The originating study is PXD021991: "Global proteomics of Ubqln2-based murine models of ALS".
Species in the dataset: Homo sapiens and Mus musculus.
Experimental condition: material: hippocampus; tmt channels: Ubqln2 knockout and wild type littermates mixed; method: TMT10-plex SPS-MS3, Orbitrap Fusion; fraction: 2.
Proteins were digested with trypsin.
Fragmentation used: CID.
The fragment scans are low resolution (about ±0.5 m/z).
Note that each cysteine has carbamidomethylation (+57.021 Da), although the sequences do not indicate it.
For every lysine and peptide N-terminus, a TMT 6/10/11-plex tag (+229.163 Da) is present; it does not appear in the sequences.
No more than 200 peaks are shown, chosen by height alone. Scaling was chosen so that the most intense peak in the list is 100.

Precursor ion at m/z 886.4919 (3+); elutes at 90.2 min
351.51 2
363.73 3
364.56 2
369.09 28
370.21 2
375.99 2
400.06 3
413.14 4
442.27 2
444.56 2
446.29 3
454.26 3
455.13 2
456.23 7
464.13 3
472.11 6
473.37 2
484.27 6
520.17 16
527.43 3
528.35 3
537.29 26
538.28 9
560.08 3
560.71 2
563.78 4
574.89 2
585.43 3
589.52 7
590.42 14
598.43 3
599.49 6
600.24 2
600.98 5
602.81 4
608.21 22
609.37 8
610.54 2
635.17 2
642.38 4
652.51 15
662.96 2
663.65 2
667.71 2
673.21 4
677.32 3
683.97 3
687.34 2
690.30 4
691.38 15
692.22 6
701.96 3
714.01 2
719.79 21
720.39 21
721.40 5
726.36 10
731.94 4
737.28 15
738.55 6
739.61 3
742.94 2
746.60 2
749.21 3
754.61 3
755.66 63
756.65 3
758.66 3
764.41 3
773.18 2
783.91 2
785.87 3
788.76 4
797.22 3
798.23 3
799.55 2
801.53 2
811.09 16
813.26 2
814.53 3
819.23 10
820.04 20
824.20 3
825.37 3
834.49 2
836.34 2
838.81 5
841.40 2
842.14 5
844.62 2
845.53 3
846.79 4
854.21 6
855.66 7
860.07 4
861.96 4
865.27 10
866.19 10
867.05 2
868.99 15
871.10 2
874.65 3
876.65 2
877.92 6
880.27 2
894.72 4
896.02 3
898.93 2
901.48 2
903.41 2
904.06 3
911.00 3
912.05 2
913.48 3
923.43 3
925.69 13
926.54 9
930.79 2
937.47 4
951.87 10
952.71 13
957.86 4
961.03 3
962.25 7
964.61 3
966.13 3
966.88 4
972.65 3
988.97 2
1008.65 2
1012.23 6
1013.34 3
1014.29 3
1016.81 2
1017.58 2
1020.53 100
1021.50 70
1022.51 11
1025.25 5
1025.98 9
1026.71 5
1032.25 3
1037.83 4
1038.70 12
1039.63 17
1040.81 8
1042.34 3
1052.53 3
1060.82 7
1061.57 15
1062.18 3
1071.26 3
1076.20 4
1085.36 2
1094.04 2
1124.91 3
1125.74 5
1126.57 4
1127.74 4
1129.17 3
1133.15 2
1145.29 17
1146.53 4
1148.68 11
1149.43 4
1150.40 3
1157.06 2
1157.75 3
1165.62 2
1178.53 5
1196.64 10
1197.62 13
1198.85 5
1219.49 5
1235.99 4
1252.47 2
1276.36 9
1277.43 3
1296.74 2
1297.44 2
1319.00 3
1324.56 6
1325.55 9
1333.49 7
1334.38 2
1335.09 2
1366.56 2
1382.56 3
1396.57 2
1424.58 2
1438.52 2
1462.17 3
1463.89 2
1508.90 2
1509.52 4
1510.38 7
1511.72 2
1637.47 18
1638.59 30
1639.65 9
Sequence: ILAAQAQLSAQGGAQPSVEAPAPPR, 0.99
Formula: C113[13C]4H194N33[15N]O36 | Calculated monoisotopic mass: 2656.4500 Da | Intensity explained: 43% | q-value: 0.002 | Organism: Mus musculus | Precursor neutral mass: 2656.454 Da | Order taken from the database: I1-L2, A6-Q7, Q11-G12, P21-A22, P23-R25
Identified fragments: y3 (369.09), y5 (537.29), y6 (608.21), y7 (737.28), y8 (836.34), y9 (923.43), y10 (1020.53), y11 (1148.68), y12 (1219.49), y13 (1276.36), b2 (456.23), b3 (527.43), b4 (598.43), b5 (726.36), b7 (925.69), b8 (1038.70), b9 (1125.74), b10 (1196.64), b12++ (691.38), b13++ (719.79), b14++ (755.66), b19++ (1025.98), b20++ (1061.57), b22++ (1145.29), y5-NH3 or b8++ (520.17), b15++ or y8-NH3 (819.23), y3 M+1 (370.21), y5 M+1 (538.28), y6 M+1 (609.37), b7 M+1 (926.54), y10 M+1 (1021.50), b9 M+1 (1126.57), y13 M+1 (1277.43)